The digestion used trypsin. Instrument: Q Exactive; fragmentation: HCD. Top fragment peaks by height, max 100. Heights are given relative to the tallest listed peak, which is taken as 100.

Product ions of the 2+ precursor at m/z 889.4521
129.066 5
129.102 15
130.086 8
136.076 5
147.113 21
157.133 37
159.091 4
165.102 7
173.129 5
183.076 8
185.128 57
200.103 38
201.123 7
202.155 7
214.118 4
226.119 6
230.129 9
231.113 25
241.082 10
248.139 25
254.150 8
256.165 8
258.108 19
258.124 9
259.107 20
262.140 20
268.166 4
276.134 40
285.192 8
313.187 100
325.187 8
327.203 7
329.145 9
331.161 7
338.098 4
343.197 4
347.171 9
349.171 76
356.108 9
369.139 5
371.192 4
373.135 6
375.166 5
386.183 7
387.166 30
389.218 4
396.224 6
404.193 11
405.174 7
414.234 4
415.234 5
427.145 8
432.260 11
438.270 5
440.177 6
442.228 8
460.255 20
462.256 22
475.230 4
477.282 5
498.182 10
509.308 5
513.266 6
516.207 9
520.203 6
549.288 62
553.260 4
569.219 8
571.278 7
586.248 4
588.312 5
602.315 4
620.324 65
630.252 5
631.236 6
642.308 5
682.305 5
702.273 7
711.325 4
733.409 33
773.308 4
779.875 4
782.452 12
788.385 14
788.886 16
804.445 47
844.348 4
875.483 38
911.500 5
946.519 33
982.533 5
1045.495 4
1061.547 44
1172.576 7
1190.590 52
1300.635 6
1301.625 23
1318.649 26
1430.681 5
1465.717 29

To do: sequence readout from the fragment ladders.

The precursor's neutral mass is 1776.890 Da, given m/z 889.4521 and charge 2+.

y ladder (C-terminus first), start = water + proton (19.018):
y1 147.113: +128.095 = K
y2 262.140: +115.027 = D
y3 349.171: +87.031 = S
y4 462.256: +113.085 = L/I
y5 549.288: +87.032 = S
y6 620.324: +71.036 = A
y7 733.409: +113.085 = L/I
y8 804.445: +71.036 = A
y9 875.483: +71.038 = A
y10 946.519: +71.036 = A
y11 1061.547: +115.028 = D
y12 1190.590: +129.043 = E
y13 1318.649: +128.059 = Q
y14 1465.717: +147.068 = F
End of the y ladder to MH+: 312.18 = a gap, not read here

The b series is read from the N-terminus and starts from a proton (1.007):
b2 185.128: +184.121 = a gap (could be A + L/I, in either order)
b3 313.187: +128.059 = Q
b4 460.255: +147.068 = F
b5 588.312: +128.057 = Q
b 1045.495: +457.183 = a gap, not read here

The steps fix [gap 184.121]QFQEDAAALASLSDK, where a mass stands for residues that they leave open. Mass does not tell L from I, so L stands for either.

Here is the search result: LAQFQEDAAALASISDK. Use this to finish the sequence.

184.121 = LA (calculated 184.121)
Whole peptide: calculated 1776.889 Da, measured 1776.890.

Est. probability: 99%
Assignments: 313.187 = b3+, 349.171 = y3+, 620.324 = y6+, 549.288 = y5+, 185.128 = b2+, 1190.590 = y12+, 804.445 = y8+, 1061.547 = y11+, 276.134 = int. QF, 875.483 = y9+, 200.103 = int. AQ, 157.133 = a2+, 946.519 = y10+, 733.409 = y7+, 387.166 = int. FQE-H2O, 1465.717 = y14+, 1318.649 = y13+, 248.139 = int. QF-CO, 1301.625 = y13-NH3+, 462.256 = y4+, 147.113 = y1+, 262.140 = y2+, 460.255 = b4+, 258.108 = int. QE, 788.886 = y15-H2O++ M+1, 129.102 = y1-H2O+, 788.385 = y15-H2O++, 404.193 = int. QFQ, 432.260 = a4+, 347.171 = int. AQF, 329.145 = int. DAAA, 130.086 = y1-NH3+, 285.192 = a3+, 256.165 = int. AAL, 1172.576 = y12-H2O+, 405.174 = int. FQE, 201.123 = int. SI, 327.203 = int. AAAL, 331.161 = y3-H2O+, 373.135 = int. QED, 520.203 = int. FQED, 1300.635 = y13-H2O+, 588.312 = b5+, 173.129 = int. SI-CO, 214.118 = int. AAA, 475.230 = int. AQFQ, 602.315 = y6-H2O+, 343.197 = int. ALAS, 1045.495 = b10+